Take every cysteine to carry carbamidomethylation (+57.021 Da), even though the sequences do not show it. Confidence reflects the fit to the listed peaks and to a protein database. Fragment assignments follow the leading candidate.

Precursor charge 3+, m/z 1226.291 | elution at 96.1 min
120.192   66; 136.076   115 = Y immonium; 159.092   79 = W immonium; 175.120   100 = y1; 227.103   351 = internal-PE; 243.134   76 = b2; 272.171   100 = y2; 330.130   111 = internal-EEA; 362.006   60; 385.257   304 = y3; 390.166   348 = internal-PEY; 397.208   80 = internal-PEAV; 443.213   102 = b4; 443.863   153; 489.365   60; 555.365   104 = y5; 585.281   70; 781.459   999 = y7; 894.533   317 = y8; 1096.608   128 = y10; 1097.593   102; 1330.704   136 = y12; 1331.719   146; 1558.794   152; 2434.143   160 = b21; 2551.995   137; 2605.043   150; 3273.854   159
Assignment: IEEALYAALPEYIDQDWVNLSFSDIPEAVLPR
Match confidence: 90%
PTMs: none
Molecular formula: C170H254N38O53
Explained intensity: 74%
Bond coverage: 11 of 31
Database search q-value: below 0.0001

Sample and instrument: The digesting enzyme was trypsin. Instrument for these spectra: Q Exactive.